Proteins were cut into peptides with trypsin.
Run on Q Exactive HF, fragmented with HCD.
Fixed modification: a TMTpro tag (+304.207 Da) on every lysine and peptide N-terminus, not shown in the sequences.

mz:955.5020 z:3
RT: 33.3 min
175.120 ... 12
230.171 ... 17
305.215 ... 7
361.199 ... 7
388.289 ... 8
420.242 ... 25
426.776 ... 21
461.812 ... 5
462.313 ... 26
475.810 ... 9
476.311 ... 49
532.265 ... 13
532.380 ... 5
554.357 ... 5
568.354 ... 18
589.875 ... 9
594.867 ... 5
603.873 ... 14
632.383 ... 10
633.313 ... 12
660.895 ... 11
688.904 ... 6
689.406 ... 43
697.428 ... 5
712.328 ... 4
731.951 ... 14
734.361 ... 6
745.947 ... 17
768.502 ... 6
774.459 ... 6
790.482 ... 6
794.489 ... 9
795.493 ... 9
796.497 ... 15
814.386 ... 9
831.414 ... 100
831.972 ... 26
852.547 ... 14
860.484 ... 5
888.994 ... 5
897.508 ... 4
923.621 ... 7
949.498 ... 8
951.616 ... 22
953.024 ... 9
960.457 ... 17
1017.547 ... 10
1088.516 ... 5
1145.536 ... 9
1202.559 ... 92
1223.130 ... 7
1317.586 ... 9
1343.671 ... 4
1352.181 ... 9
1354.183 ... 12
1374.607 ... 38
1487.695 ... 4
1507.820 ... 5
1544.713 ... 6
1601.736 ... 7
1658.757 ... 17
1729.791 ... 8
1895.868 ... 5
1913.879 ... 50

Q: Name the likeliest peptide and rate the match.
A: DKVPSAGGGIGDGGQEPTTGNWR
Chance of being right: 99%

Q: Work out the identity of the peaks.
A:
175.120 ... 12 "y1"
230.171 ... 17 "unknown"
305.215 ... 7 "cleaved tag"
361.199 ... 7 "y2"
388.289 ... 8 "unknown"
420.242 ... 25 "b1"
426.776 ... 21 "b2²⁺"
461.812 ... 5 "unknown"
462.313 ... 26 "unknown"
475.810 ... 9 "unknown"
476.311 ... 49 "b3²⁺"
532.265 ... 13 "y4"
532.380 ... 5 "int KV"
554.357 ... 5 "unknown"
568.354 ... 18 "b5²⁺"
589.875 ... 9 "unknown"
594.867 ... 5 "b6-H2O²⁺"
603.873 ... 14 "b6²⁺"
632.383 ... 10 "b7²⁺"
633.313 ... 12 "y5"
660.895 ... 11 "b8²⁺"
688.904 ... 6 "unknown"
689.406 ... 43 "b9²⁺"
697.428 ... 5 "unknown"
712.328 ... 4 "unknown"
731.951 ... 14 "unknown"
734.361 ... 6 "y6"
745.947 ... 17 "b10²⁺"
768.502 ... 6 "unknown"
774.459 ... 6 "b11²⁺"
790.482 ... 6 "unknown"
794.489 ... 9 "unknown"
795.493 ... 9 "unknown"
796.497 ... 15 "unknown"
814.386 ... 9 "y7-NH3"
831.414 ... 100 "y7"
831.972 ... 26 "b12²⁺"
852.547 ... 14 "b2"
860.484 ... 5 "b13²⁺"
888.994 ... 5 "b14²⁺"
897.508 ... 4 "unknown"
923.621 ... 7 "a3"
949.498 ... 8 "precursor-H2O³⁺"
951.616 ... 22 "b3"
953.024 ... 9 "b15²⁺"
960.457 ... 17 "y8"
1017.547 ... 10 "b16²⁺"
1088.516 ... 5 "y9"
1145.536 ... 9 "y10"
1202.559 ... 92 "y11"
1223.130 ... 7 "y22²⁺"
1317.586 ... 9 "y12"
1343.671 ... 4 "unknown"
1352.181 ... 9 "unknown"
1354.183 ... 12 "unknown"
1374.607 ... 38 "y13"
1487.695 ... 4 "y14"
1507.820 ... 5 "unknown"
1544.713 ... 6 "y15"
1601.736 ... 7 "y16"
1658.757 ... 17 "y17"
1729.791 ... 8 "y18"
1895.868 ... 5 "y20-H2O"
1913.879 ... 50 "y20"